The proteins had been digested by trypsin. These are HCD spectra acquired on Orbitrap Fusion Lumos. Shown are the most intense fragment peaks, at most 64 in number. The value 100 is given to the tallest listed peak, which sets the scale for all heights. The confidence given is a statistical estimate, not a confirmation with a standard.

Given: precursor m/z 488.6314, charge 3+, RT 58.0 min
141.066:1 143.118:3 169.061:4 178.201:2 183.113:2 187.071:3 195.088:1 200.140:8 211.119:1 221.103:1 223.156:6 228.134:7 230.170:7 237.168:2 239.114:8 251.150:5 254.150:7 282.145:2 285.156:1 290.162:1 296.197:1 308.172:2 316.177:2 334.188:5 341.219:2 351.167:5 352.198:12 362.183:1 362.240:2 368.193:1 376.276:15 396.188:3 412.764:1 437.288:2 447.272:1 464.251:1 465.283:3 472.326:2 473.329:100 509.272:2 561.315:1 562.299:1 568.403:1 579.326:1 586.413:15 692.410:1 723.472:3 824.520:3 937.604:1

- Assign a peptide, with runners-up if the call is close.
  1. EGINILTHLPK[TMT6plex] 0.99

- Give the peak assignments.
  169.061 is b2-H2O, 187.071 is b2, 200.140 is int. IN-CO, 211.119 is int. TH-CO, 221.103 is int. TH-H2O, 223.156 is int. HL-CO, 228.134 is int. IN, 230.170 is whole tag, 237.168 is y2(2+), 239.114 is int. TH, 251.150 is int. HL, 282.145 is b3-H2O, 285.156 is int. GIN, 334.188 is int. LTH-H2O, 341.219 is int. INI, 352.198 is int. LTH, 362.240 is y4(2+), 376.276 is y1, 396.188 is b4-H2O, 412.764 is y5(2+), 465.283 is int. ILTH, 473.329 is y2, 509.272 is b5-H2O, 568.403 is y3-H2O, 586.413 is y3, 723.472 is y4, 824.520 is y5, 937.604 is y6

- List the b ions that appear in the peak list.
  b2.

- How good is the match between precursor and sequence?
  Expected m/z 488.6310; deviation +0.9 ppm.